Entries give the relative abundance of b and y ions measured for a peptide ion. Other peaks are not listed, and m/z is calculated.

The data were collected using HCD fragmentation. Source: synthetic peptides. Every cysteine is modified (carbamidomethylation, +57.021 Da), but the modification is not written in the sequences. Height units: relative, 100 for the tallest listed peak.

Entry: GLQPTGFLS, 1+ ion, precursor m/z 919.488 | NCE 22
299.171	5	b3
396.224	2	b4
497.272	4	b5
554.293	5	b6
621.324	100	y6
701.362	35	b7
749.383	12	y7
814.446	44	b8

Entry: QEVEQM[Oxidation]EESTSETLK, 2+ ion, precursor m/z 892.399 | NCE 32
147.113	31	y1
258.108	100	b2
260.197	29	y2
357.177	55	b3
361.245	41	y3
486.219	13	b4
490.287	16	y4
577.319	41	y5
585.763	2	y10(2+)
614.278	5	b5
649.793	8	y11(2+)
678.367	33	y6
714.314	2	y12(2+)
763.848	5	y13(2+)
765.399	75	y7
894.441	58	y8
1023.484	78	y9
1170.519	55	y10
1298.578	26	y11
1427.621	36	y12
1526.689	20	y13

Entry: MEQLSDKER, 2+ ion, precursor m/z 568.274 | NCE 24
175.119	19	y1
261.090	41	b2
304.162	6	y2
389.149	57	b3
432.257	40	y3
438.233	100	y7(2+)
502.233	15	b4
502.754	49	y8(2+)
547.283	17	y4
589.265	5	b5
634.315	80	y5
704.292	19	b6
747.400	63	y6
875.458	61	y7
961.430	15	b8
1004.501	14	y8

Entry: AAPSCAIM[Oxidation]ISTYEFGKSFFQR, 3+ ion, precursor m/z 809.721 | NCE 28
143.081	22	b2
175.119	22	y1
240.134	6	b3
303.178	11	y2
406.724	6	y6(2+)
435.235	11	y7(2+)
450.246	11	y3
508.769	33	y8(2+)
558.234	6	b6
573.291	11	y9(2+)
597.314	22	y4
654.822	11	y10(2+)
684.346	61	y5
705.346	17	y11(2+)
748.862	56	y12(2+)
805.404	50	y13(2+)
812.441	17	y6
869.463	56	y7
878.922	100	y14(2+)
935.464	67	y15(2+)
970.982	67	y16(2+)
1016.531	50	y8
1050.998	72	y17(2+)
1094.514	61	y18(2+)
1143.040	33	y19(2+)
1145.574	39	y9
1308.637	22	y10
1409.685	22	y11
1496.717	39	y12
1609.801	11	y13

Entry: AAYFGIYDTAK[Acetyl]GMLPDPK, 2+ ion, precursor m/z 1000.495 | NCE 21
244.166	57	y2
306.145	20	b3
453.213	6	b4
456.245	100	y4
510.235	16	b5
569.329	40	y5
623.319	43	b6
757.391	44	y7
774.392	5	y14(2+)
786.382	16	b7
847.927	35	y15(2+)
901.409	6	b8
927.497	28	y8
929.458	15	y16(2+)
998.534	16	y9
1073.494	6	b10
1099.582	24	y10
1214.609	37	y11
1243.599	27	b11
1377.672	94	y12
1431.661	22	b13
1490.756	9	y13
1544.745	42	b14
1547.777	31	y14